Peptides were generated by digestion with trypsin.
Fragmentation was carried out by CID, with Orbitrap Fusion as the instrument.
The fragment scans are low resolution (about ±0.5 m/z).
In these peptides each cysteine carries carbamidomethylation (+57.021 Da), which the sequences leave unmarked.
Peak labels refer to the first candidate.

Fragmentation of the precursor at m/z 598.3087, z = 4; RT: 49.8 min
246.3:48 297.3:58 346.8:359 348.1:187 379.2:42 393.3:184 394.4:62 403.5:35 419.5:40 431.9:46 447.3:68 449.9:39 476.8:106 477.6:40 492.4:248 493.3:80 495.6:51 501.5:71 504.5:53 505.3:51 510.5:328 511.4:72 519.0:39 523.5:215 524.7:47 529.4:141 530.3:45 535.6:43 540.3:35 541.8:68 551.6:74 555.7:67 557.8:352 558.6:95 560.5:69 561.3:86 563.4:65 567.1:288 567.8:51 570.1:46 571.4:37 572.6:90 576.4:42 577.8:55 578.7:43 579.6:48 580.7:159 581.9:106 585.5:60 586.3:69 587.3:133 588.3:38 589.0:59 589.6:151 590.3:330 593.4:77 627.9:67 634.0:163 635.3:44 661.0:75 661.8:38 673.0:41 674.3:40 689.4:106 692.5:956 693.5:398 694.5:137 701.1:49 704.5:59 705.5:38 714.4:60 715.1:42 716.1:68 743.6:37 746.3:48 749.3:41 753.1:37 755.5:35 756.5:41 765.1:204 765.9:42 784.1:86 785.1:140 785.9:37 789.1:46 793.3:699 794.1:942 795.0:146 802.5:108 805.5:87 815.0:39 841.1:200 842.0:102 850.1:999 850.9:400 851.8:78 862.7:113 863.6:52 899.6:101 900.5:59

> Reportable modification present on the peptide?
Negative.

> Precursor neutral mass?
Applying (m/z − 1.00728) × 4 yields 2389.206 Da.

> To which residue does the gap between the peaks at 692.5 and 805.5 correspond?
Subtraction gives 113.0, which matches the residue mass of leucine or isoleucine (L/I) (113.1).

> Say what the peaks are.
246.3: y2, 393.3: y3, 492.4: y4, 593.4: y5, 692.5: y6, 346.8: y6(2+), 805.5: y7, 862.7: y8, 476.8: b12(3+), 765.1: b13(2+), 510.5: b13(3+), 793.3: b14(2+), 529.4: b14(3+), 850.1: b15(2+), 567.1: b15(3+), 899.6: b16(2+), 841.1: b15-18(2+), 394.4: y3 13C, 493.3: y4 13C, 693.5: y6 13C, 863.6: y8 13C

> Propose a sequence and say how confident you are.
MCATGHRPICQDTGIVTVFVK 99%

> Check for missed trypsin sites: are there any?
It has none.

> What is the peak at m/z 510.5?
The signal at m/z 510.5 corresponds to b13(3+), namely the first 13 residues (MCATGHRPICQDT), charge 3+.